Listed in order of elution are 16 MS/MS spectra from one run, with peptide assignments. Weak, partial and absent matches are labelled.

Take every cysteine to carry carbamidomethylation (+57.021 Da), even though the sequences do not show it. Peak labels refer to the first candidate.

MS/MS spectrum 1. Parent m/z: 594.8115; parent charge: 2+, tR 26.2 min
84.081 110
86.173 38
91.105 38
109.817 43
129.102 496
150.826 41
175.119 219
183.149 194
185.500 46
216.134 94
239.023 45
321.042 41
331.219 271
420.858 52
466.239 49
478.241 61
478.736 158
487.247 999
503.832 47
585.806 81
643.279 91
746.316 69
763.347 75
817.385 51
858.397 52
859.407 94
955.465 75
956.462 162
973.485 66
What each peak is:
175.12,y1
331.22,y2
763.35,y6
973.49,y8
487.25,y8 2+
216.13,b2
858.40,b8
746.32,y6-NH3
859.41,y7-NH3
956.46,y8-NH3
478.24,y8-H2O 2+
478.74,y8-NH3 2+
585.81,precursor-H2O 2+
84.08,immonium K-NH3
Peptide: SKPIGEMDRR [strong, 90%]

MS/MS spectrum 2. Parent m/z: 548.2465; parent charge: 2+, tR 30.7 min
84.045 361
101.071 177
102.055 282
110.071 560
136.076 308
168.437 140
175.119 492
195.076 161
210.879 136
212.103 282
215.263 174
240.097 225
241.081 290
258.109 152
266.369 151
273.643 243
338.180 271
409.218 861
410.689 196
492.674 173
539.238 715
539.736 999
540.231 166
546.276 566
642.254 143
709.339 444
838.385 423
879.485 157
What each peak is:
175.12,y1
338.18,y2
409.22,y3
546.28,y4
273.64,y4 2+
709.34,y5
838.39,y6
258.11,b2
410.69,y6-H2O 2+
240.10,b2-H2O
241.08,b2-NH3
101.07,a1
539.24,precursor-H2O 2+
539.74,precursor-NH3 2+
84.05,immonium E-H2O
102.06,immonium E
110.07,immonium H
136.08,immonium Y
Peptide: QEEYHAYR [very strong, 99%]

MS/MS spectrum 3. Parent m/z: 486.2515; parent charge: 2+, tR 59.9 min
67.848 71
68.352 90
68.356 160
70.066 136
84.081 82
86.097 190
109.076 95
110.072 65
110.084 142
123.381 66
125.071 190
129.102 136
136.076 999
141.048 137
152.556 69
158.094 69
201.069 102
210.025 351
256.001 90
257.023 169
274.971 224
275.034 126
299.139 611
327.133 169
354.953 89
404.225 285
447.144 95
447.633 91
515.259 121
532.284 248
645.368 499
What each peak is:
404.23,y4
532.28,y5
645.37,y6
327.13,b2
158.09,y1-NH3
515.26,y5-NH3
299.14,a2
86.10,immonium L/I
136.08,immonium Y
Peptide: YYLQATGR [strong, 90%]

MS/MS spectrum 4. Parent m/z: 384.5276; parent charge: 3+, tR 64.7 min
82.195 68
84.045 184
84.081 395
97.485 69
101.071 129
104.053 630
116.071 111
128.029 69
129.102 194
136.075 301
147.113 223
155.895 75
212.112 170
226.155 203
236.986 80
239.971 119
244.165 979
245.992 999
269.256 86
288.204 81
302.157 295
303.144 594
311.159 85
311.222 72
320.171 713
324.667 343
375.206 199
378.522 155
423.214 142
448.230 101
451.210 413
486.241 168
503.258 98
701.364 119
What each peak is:
147.11,y1
244.17,y2
375.21,y3
503.26,y4
701.36,y6
320.17,b2
451.21,b3
129.10,y1-H2O
226.16,y2-H2O
486.24,y4-NH3
302.16,b2-H2O
303.14,b2-NH3
423.21,a3
378.52,precursor-H2O 3+
84.05,immonium Q-NH3
84.08,immonium K-NH3
101.07,immonium Q
104.05,immonium M
136.08,immonium Y
Peptide: YRMPTQMPK [very strong, 99%]

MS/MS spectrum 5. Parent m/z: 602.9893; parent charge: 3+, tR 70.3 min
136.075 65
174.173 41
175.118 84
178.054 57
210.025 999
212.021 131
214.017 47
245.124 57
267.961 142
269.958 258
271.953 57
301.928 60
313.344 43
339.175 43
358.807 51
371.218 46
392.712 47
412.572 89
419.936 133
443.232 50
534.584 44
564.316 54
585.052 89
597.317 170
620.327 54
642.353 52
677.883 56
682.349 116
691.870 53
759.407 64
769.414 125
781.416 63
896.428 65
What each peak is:
175.12,y1
682.35,y6
781.42,y7
392.71,b7 2+
642.35,b12 2+
691.87,b13 2+
245.12,y2-NH3
896.43,b8-NH3
597.32,precursor-NH3 3+
136.08,immonium Y
Peptide: NRVNSGRELVGTVYSR [strong, 90%]

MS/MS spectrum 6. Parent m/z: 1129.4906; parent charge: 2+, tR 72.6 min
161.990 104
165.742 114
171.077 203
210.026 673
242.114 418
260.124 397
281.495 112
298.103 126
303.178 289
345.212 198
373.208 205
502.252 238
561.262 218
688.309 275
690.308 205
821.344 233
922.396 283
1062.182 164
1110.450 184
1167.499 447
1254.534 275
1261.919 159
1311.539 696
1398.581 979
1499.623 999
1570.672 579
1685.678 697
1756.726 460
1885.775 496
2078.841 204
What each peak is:
303.18,y2
561.26,y4
690.31,y5
821.34,y6
922.40,y7
1167.50,y10
1254.53,y11
1311.54,y12
1398.58,y13
1499.62,y14
1570.67,y15
1685.68,y16
1756.73,y17
1885.78,y18
260.12,b3
373.21,b4
502.25,b5
688.31,b7
171.08,b2-H2O
242.11,b3-H2O
345.21,a4
Peptide: TSAIEADATSGSGSTTMEEEQR [very strong, 99%]

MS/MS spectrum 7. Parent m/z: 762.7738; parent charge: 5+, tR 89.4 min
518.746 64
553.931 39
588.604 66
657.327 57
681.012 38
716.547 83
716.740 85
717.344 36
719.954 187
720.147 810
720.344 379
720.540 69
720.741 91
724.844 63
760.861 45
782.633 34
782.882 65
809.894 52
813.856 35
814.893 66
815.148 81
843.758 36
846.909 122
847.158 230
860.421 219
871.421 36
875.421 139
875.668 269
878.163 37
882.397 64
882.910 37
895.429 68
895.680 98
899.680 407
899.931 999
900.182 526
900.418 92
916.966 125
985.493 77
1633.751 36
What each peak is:
518.75,y8 2+
724.84,y12 2+
809.89,y14 2+
860.42,y15 2+
916.97,y16 2+
985.49,y17 2+
657.33,y17 3+
681.01,y18 3+
843.76,y23 3+
Peptide: TLPNQESREPESSVSQAHITVAPTVDECSTLDRR [weak, 60%]

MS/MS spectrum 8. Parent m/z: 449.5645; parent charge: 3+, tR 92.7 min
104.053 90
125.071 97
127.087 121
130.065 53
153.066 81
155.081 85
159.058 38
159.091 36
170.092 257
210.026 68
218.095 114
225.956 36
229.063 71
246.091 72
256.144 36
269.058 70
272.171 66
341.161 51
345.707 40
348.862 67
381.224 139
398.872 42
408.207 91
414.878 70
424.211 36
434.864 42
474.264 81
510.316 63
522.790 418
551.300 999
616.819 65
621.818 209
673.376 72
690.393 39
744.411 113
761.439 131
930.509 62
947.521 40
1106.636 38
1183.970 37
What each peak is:
272.17,y2
345.71,y5 2+
761.44,y6
381.22,y6 2+
947.52,y7
474.26,y7 2+
522.79,y8 2+
348.86,y8 3+
551.30,y9 2+
616.82,y10 2+
246.09,b2
510.32,y4-NH3
673.38,y5-NH3
744.41,y6-NH3
229.06,b2-NH3
218.10,a2
127.09,internal-GP-CO
155.08,internal-GP
341.16,internal-GPW
104.05,immonium M
159.09,immonium W
Peptide: NMGPWAYVRPR [very strong, 99%]

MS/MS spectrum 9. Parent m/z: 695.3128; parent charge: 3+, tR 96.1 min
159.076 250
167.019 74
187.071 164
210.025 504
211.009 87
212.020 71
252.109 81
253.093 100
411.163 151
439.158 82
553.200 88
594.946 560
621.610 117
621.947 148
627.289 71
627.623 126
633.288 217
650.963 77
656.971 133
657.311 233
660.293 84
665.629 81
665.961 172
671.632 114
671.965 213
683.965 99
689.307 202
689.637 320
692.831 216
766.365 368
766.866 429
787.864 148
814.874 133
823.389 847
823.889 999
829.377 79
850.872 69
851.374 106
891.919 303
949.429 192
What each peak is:
657.31,y10 2+
692.83,y11 2+
766.37,y12 2+
823.39,y13 2+
891.92,y14 2+
594.95,y14 3+
949.43,y15 2+
633.29,y15 3+
656.97,y16 3+
187.07,b2
439.16,b4
553.20,b5
814.87,y13-NH3 2+
850.87,b14-NH3 2+
159.08,a2
411.16,a4
689.31,precursor-H2O 3+
689.64,precursor-NH3 3+
252.11,internal-HN
253.09,internal-DH
766.87,y12 2+ iso1
823.89,y13 2+ iso1
851.37,b14-NH3 2+ iso1
Peptide: DADHNFANYVRREEYNA [strong, 90%]

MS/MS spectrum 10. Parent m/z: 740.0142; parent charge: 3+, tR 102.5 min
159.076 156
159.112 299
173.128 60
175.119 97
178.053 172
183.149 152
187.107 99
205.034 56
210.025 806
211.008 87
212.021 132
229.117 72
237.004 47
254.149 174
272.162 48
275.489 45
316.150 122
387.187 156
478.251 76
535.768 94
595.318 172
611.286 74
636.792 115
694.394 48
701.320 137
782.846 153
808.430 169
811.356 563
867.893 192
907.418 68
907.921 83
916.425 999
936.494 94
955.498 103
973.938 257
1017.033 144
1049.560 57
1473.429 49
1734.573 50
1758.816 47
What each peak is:
175.12,y1
955.50,y8
478.25,y8 2+
535.77,y9 2+
636.79,y11 2+
701.32,y12 2+
782.85,y13 2+
811.36,y14 2+
867.89,y15 2+
916.43,y16 2+
973.94,y17 2+
159.08,b2
272.16,b3
387.19,b4
907.42,y16-H2O 2+
254.15,b3-H2O
229.12,internal-ID
316.15,internal-SID
907.92,y16-H2O 2+ iso1
Peptide: ASIDPLGYESDDSISRSYSR [very strong, 99%]

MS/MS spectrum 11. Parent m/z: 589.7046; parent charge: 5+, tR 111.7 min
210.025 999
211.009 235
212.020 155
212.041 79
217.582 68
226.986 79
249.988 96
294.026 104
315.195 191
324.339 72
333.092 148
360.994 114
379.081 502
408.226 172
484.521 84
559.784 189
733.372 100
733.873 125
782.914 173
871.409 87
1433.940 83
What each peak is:
315.20,y5 2+
408.23,y7 2+
559.78,y10 2+
733.37,b12 2+
782.91,b13 2+
733.87,b12 2+ iso1
Peptide: SLSYFTRRPEEVVYVSTDADQGLRR [weak, 60%]

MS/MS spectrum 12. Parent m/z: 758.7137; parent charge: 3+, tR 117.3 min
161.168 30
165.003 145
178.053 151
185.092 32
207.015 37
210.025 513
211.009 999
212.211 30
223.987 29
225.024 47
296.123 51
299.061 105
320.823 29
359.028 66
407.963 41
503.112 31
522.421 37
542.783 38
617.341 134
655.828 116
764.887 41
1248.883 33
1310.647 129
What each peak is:
617.34,y5
542.78,y9 2+
1310.65,y11
655.83,y11 2+
764.89,y13 2+
Peptide: GVYPSELFAPETTQHPIMTR [weak, 60%]

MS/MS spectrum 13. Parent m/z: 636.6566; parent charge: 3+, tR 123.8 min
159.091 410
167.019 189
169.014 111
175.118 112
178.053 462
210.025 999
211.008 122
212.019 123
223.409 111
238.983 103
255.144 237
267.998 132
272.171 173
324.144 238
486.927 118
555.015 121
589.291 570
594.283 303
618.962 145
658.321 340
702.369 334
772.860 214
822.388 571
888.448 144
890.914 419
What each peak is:
175.12,y1
272.17,y2
589.29,y4
702.37,y5
888.45,y6
324.14,b2
255.14,y2-NH3
159.09,immonium W
Peptide: WHKANTPANWLWMPR [strong, 90%]

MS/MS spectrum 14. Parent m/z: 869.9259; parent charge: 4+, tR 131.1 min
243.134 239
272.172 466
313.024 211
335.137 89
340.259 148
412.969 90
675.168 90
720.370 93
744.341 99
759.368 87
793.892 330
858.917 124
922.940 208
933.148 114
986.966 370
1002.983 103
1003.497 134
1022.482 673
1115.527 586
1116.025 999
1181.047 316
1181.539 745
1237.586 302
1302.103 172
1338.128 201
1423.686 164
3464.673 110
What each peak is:
272.17,y2
793.89,y13 2+
922.94,y15 2+
986.97,y16 2+
1022.48,y17 2+
1115.53,y18 2+
1181.05,y19 2+
1237.59,y20 2+
1302.10,y21 2+
340.26,b3
1003.50,b9
243.13,internal-LE
335.14,internal-YGN
1116.03,y18 2+ iso1
1181.54,y19 2+ iso1
Peptide: LLLEYGNAELMWAQEEPRNQGAYYHVEPR [strong, 90%]

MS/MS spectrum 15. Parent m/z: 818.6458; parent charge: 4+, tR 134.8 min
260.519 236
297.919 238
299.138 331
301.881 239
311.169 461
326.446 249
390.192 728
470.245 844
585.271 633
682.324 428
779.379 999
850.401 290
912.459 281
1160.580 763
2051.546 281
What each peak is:
470.25,y4
585.27,y5
682.32,y6
779.38,y7
390.19,y7 2+
1160.58,y11
299.14,b4-H2O
311.17,internal-PNV
Peptide: GTSAFAWQWWHTQQPWLPNVAPPDHTGR [weak, 60%]

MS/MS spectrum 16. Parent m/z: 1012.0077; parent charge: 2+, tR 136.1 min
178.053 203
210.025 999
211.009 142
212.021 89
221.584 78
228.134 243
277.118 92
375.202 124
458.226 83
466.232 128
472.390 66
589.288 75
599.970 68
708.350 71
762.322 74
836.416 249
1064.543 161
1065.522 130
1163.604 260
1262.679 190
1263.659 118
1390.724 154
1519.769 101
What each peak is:
466.23,y4
708.35,y6
836.42,y8
1163.60,y11
1262.68,y12
1390.72,y14
1519.77,y15
228.13,b2
375.20,b3
277.12,internal-FE
Peptide: INFEEGAVVEVGAELSTMK [very strong, 99%]

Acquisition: Species listed for the study: Leishmania tarentolae and Trypanosoma cruzi cruzi. The protease used was trypsin. Which instrument? Q Exactive.